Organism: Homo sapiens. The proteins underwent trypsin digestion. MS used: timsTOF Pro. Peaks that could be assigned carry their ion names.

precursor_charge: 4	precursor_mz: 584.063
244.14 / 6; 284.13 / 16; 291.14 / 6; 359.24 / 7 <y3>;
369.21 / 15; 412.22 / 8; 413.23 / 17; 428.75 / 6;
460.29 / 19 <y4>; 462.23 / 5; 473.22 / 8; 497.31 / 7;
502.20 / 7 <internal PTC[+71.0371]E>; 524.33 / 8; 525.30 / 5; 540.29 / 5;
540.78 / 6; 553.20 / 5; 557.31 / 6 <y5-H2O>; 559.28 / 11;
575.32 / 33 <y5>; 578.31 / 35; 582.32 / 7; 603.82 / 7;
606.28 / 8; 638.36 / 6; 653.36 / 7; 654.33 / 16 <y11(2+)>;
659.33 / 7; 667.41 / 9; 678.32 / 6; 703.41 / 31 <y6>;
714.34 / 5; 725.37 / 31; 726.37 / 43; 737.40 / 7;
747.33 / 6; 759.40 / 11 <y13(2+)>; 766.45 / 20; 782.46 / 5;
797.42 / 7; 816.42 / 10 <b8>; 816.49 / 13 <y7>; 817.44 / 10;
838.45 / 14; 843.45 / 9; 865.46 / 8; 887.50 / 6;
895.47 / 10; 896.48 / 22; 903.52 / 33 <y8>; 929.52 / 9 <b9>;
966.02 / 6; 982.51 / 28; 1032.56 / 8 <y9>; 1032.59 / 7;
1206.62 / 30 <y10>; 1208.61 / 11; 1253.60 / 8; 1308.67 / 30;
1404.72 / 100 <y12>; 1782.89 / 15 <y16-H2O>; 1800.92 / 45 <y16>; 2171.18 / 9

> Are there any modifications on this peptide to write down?
Yes, the peptide is modified: propionamide on C12.

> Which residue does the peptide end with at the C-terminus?
R, that is, arginine.

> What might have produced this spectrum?
YAGLKPGELPTC[+71.0371]ESLKDTIAR [very high]

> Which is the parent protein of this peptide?
Phosphoglycerate mutase 2 (PGAM2, P15259), residues 142 to 162.